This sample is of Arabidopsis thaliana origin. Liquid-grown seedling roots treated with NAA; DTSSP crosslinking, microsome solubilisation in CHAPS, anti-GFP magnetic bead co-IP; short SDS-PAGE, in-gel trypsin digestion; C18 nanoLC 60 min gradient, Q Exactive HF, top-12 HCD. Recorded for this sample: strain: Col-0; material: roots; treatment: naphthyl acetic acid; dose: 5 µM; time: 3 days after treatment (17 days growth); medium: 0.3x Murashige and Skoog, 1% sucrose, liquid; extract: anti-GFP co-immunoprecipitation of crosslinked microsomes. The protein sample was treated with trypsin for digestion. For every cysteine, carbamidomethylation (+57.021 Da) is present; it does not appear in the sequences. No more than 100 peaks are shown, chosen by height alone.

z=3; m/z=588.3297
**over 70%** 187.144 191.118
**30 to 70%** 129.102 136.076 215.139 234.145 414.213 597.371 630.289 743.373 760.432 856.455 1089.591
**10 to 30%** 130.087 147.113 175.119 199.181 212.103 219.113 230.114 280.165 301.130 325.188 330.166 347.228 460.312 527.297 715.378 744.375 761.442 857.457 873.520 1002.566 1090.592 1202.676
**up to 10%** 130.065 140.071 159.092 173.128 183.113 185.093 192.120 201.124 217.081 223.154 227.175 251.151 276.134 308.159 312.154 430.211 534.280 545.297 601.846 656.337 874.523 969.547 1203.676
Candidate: AFQTILSEIYHIISK
Assignment confidence: almost certain, 99%
Modified residues: none; Formula: C83H131N19O23; Calculated mass: 1761.9665 Da; Precursor error: +0.4 ppm; Share of listed intensity explained: 76%; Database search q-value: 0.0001; Protein: Ras-related protein RABA2b (RABA2B, Q9LNW1); Residues: 165-179; Organism: Arabidopsis thaliana; Measured neutral mass: 1761.967 Da
Annotation: y_1-H2O = 129.102, y_1-NH3 = 130.087, immonium Y = 136.076, y_1 = 147.113, int. LS-CO = 173.128, int. LS-H2O = 183.113, int. TI-CO = 187.144, a_2 = 191.118, a_2 M+1 = 192.120, int. IL-CO = 199.181, int. LS = 201.124, int. QT-H2O = 212.103, int. TI = 215.139, int. SE = 217.081, b_2 = 219.113, int. HI-CO = 223.154, int. IL = 227.175, int. QT = 230.114, y_2 = 234.145, int. HI = 251.151, int. FQ = 276.134, int. YH = 301.130, int. LSE-H2O = 312.154, int. LSE = 330.166, y_3 = 347.228, int. IYH = 414.213, b_4-H2O = 430.211, y_4 = 460.312, int. IYHI = 527.297, y_9²⁺ = 545.297, y_5 = 597.371, y_10²⁺ = 601.846, y_6 = 760.432, y_6 M+1 = 761.442, y_7 = 873.520, y_7 M+1 = 874.523, y_8 = 1002.566, y_9 = 1089.591, y_9 M+1 = 1090.592, y_10 = 1202.676, y_10 M+1 = 1203.676